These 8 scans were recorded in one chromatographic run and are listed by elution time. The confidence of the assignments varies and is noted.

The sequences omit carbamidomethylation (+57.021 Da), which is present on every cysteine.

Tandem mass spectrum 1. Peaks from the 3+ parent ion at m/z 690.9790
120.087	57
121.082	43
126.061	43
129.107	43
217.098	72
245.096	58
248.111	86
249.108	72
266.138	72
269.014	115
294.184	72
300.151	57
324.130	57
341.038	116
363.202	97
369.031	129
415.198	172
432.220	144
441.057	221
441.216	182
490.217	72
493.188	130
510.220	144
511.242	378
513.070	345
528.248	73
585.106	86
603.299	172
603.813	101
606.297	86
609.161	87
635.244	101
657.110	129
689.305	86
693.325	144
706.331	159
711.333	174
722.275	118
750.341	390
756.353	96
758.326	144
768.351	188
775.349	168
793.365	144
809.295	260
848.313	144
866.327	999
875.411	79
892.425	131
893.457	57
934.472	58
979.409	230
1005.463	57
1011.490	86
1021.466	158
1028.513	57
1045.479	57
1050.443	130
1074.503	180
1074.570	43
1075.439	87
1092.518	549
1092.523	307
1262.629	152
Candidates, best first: {"QHPM(ox)PVSVEAIGSSSSS(ph)FK": 0.85, "QHPM(ox)PVSVEAIGSSSS(ph)SFK": 0.05, "QHPM(ox)PVSVEAIGSSS(ph)SSFK": 0.05}
Calculated mass: 2069.9129 Da
Error: +1.1 ppm
Residues whose order the peaks leave open: Q1-M4, P5-V6, S15-S17, F18-K19
Fragment ions (top candidate): 245.096 -> internal-PM(ox); 248.111 -> b2-18; 294.184 -> y2; 363.202 -> y3-98; 441.216 -> y9-98^2+; 490.217 -> y9^2+; 493.188 -> b4-17; 510.220 -> b4; 511.242 -> b9^2+; 528.248 -> internal-PM(ox)PVS; 603.299 -> b11^2+; 635.244 -> y5; 689.305 -> b6-17; 706.331 -> b6; 711.333 -> y7-98; 722.275 -> y6; 768.351 -> y8-98; 775.349 -> b7-18; 793.365 -> b7; 809.295 -> y7; 848.313 -> y8-18; 866.327 -> y8; 875.411 -> b8-17; 892.425 -> b8; 979.409 -> y9; 1021.466 -> b9; 1028.513 -> b10-64; 1050.443 -> y10; 1074.503 -> b10-18; 1092.518 -> b10; 1262.629 -> b12

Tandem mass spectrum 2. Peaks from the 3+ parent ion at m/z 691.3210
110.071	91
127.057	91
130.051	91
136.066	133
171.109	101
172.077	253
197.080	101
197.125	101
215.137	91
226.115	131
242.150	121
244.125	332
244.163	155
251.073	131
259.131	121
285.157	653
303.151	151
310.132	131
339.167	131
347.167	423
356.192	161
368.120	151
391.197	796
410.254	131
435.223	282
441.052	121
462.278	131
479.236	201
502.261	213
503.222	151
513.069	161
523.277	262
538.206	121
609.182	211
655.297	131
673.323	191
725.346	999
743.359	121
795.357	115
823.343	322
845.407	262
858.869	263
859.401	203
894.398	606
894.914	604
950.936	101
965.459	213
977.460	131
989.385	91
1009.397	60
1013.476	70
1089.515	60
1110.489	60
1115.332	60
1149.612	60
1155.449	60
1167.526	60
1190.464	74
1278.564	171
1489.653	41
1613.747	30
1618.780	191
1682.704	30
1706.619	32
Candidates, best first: {"NGIAVQLSVDHDPGS(ph)PTER": 0.98}
Calculated mass: 2070.9372 Da
Error: +1.9 ppm
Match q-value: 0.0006
Residues whose order the peaks leave open: N1-G2, V5-Q6, L7-V9, H11-D12, P13-S15, P16-R19
Fragment ions: 110.071 -> imm. H; 242.150 -> internal-GIA; 285.157 -> b3; 339.167 -> b4-17; 356.192 -> b4; 368.120 -> internal-DHD; 502.261 -> y4; 538.206 -> y9^2+; 725.346 -> y7-98; 823.343 -> y7; 845.407 -> y16-98^2+; 858.869 -> y15^2+; 894.398 -> y16^2+; 950.936 -> y17^2+; 977.460 -> y9-98; 1190.464 -> y10; 1278.564 -> y12-98; 1489.653 -> y13; 1618.780 -> y15-98

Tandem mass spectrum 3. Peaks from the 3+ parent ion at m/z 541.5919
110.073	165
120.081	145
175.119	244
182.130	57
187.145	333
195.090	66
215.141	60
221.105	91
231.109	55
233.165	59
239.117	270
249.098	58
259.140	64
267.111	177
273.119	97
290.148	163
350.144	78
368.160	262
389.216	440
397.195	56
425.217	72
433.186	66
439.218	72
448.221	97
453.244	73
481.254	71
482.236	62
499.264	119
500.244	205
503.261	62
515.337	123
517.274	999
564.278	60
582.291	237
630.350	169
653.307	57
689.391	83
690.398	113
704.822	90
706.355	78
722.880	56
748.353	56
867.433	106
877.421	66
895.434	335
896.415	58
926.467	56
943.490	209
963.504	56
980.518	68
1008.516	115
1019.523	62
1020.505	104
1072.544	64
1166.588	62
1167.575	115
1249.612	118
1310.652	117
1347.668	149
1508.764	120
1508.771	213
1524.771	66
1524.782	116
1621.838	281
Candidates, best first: {"TLTHEPS(ph)FIQVDR": 0.99}
Calculated mass: 1621.7501 Da
Error: +2.3 ppm
Residues whose order the peaks leave open: T1-L2, T3-H4, P6-F8
Fragment ions: 110.073 -> imm. H; 120.081 -> imm. F; 175.119 -> y1; 187.145 -> a2; 215.141 -> b2; 221.105 -> internal-TH-18; 239.117 -> internal-TH; 249.098 -> internal-HE-18; 259.140 -> y4^2+; 267.111 -> internal-HE; 273.119 -> y2-17; 290.148 -> y2; 350.144 -> internal-THE-18; 368.160 -> internal-THE; 389.216 -> y3; 448.221 -> b8-98^2+; 453.244 -> b4; 499.264 -> y4-18; 500.244 -> y4-17; 517.274 -> y4; 564.278 -> b5-18; 582.291 -> b5; 630.350 -> y5; 704.822 -> y11^2+; 748.353 -> b7-98; 895.434 -> b8-98; 943.490 -> y8-98; 1008.516 -> b9-98; 1072.544 -> y9-98; 1310.652 -> y11-98

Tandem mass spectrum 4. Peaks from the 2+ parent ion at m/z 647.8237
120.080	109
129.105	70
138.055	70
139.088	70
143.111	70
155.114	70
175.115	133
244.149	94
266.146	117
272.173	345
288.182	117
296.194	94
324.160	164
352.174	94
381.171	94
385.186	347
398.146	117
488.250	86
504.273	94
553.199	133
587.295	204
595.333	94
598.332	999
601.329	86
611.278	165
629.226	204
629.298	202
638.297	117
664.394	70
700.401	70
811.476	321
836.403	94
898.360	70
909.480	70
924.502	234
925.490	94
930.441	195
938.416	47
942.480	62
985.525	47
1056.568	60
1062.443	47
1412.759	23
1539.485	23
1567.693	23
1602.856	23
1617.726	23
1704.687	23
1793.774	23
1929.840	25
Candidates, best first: {"KT(ph)PTSVISEPR": 0.90}
Calculated mass: 1293.6330 Da
Error: -0.1 ppm
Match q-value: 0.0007
Residues whose order the peaks leave open: K1-T2, P3-S5, S8-E9, P10-R11
Fragment ions: 272.173 -> y2; 488.250 -> y4; 601.329 -> y5; 700.401 -> y6; 925.490 -> b9-98; 985.525 -> y9

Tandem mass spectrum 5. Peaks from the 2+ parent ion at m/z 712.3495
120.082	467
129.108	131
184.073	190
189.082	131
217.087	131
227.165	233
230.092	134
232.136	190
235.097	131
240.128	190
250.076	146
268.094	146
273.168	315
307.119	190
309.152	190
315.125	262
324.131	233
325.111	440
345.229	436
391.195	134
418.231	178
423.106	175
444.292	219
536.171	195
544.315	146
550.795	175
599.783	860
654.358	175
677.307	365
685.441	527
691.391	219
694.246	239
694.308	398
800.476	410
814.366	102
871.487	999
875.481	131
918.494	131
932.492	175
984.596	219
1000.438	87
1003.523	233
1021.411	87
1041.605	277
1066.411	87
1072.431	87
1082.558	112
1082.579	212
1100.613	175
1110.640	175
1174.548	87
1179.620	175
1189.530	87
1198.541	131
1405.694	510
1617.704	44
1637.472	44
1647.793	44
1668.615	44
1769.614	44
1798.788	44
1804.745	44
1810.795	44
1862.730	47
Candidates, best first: {"QSS(ph)GLADQLVLGR": 0.70, "QS(ph)SGLADQLVLGR": 0.25}
Fragment ions (top candidate): 232.136 -> y2; 345.229 -> y3; 444.292 -> y4; 536.171 -> b5-17; 685.441 -> y6; 800.476 -> y7; 871.487 -> y8; 984.596 -> y9; 1041.605 -> y10; 1110.640 -> y11-98; 1174.548 -> b11-18

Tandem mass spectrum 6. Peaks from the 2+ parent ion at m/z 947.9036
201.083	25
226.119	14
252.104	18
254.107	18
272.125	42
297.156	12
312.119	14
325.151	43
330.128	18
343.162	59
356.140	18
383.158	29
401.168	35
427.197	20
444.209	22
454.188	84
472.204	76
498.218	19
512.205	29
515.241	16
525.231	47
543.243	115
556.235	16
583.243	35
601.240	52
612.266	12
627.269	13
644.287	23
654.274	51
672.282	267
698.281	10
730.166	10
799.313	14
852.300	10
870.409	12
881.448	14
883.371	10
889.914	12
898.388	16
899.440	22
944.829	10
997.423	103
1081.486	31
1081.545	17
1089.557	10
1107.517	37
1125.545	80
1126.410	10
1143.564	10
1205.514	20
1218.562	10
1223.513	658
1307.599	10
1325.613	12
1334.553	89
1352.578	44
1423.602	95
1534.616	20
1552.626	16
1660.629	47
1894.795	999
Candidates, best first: {"EAAAEAEPEPTTDATS(ph)PK": 0.85, "EAAAEAEPEPTTDAT(ph)SPK": 0.15}
Calculated mass: 1893.7881 Da
Error: +2.4 ppm
Residues whose order the peaks leave open: P8-E9, P10-T11, T15-K18
Fragment ions (top candidate): 201.083 -> b2; 272.125 -> b3; 312.119 -> internal-EAE-18; 325.151 -> b4-18; 330.128 -> internal-EAE; 343.162 -> b4; 401.168 -> internal-AEAE; 444.209 -> a5; 454.188 -> b5-18; 472.204 -> b5; 512.205 -> y4; 525.231 -> b6-18; 543.243 -> b6; 583.243 -> y5; 612.266 -> y11^2+; 644.287 -> a7; 654.274 -> b7-18; 672.282 -> b7; 698.281 -> y6; 799.313 -> y7; 883.371 -> y17^2+; 898.388 -> b9; 899.440 -> y9-98; 997.423 -> y9; 1125.545 -> y11-98; 1205.514 -> y11-18; 1223.513 -> y11; 1325.613 -> y13-98; 1334.553 -> y12-18; 1352.578 -> y12; 1423.602 -> y13; 1534.616 -> y14-18; 1552.626 -> y14; 1894.795 -> precursor

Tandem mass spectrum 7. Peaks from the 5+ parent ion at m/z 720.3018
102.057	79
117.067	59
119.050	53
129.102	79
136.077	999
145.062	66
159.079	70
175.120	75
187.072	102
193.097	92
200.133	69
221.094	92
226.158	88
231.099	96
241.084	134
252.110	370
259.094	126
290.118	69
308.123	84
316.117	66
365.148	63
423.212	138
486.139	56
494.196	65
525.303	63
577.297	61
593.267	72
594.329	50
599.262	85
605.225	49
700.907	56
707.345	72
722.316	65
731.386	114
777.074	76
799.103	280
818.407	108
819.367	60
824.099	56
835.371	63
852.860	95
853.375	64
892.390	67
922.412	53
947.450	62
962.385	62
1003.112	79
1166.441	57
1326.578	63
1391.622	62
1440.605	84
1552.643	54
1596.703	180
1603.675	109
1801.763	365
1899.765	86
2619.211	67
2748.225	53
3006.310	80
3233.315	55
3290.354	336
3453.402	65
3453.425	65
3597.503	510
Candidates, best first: {"SGYGEEEESGYREPKPTYNEEESEES(ph)GHRR": 0.65, "SGYGEEEESGYREPKPTYNEEES(ph)EESGHRR": 0.30}
Fragment ions (top candidate): 117.067 -> a2; 136.077 -> imm. Y; 145.062 -> b2; 159.079 -> internal-GE-28; 175.120 -> y1; 187.072 -> internal-GE; 193.097 -> internal-GY-28; 221.094 -> internal-GY; 226.158 -> internal-PK; 231.099 -> internal-EE-28; 241.084 -> internal-EE-18; 259.094 -> internal-EE; 290.118 -> b3-18; 308.123 -> b3; 316.117 -> internal-GEE; 365.148 -> b4; 494.196 -> b5; 525.303 -> y4; 594.329 -> y5-98; 599.262 -> b16^3+; 605.225 -> b6-18; 852.860 -> y14-98^2+; 1166.441 -> y9; 1326.578 -> y11-98; 1440.605 -> y12-98; 1552.643 -> y25^2+; 1596.703 -> y27-98^2+; 1603.675 -> y13-98; 1801.763 -> y15-98; 1899.765 -> y15; 2619.211 -> y22-98; 2748.225 -> y23-98; 3006.310 -> y25-98; 3233.315 -> y26; 3290.354 -> y27; 3453.425 -> y28

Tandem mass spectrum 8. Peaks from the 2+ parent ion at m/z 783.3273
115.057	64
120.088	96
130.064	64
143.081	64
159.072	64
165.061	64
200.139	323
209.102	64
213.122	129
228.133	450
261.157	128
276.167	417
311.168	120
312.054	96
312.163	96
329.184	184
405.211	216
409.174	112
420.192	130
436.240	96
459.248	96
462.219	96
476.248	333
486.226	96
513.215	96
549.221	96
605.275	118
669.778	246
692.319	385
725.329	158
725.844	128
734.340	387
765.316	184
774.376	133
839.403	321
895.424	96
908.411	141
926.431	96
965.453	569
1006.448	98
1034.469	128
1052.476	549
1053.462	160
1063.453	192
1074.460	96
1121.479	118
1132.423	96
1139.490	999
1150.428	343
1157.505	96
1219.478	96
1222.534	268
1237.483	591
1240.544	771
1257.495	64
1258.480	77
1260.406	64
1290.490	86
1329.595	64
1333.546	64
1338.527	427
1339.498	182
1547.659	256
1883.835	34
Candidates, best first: {"NLTSSGS(ph)FSEAETR": 0.98}
Calculated mass: 1564.6406 Da
Error: -0.4 ppm
Residues whose order the peaks leave open: N1-L2, S5-S7, S9-E10, T13-R14
Fragment ions: 200.139 -> a2; 228.133 -> b2; 276.167 -> y2; 311.168 -> b3-18; 329.184 -> b3; 405.211 -> y3; 420.192 -> y7^2+; 476.248 -> y4; 486.226 -> b5-17; 692.319 -> y6; 734.340 -> precursor-98^2+; 839.403 -> y7; 908.411 -> y8-98; 1052.476 -> y10-98; 1063.453 -> b11-98; 1132.423 -> y10-18; 1139.490 -> y11-98; 1150.428 -> y10; 1219.478 -> y11-18; 1237.483 -> y11; 1240.544 -> y12-98; 1290.490 -> b12; 1338.527 -> y12

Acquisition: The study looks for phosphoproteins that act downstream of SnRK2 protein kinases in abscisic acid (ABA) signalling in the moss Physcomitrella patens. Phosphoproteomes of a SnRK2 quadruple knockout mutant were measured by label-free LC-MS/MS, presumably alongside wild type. Phosphopeptide analysis by LC-MS/MS on a TripleTOF 5600; identification with Mascot and label-free quantification with Skyline. The digestion used trypsin. Instrument of acquisition: TripleTOF 5600.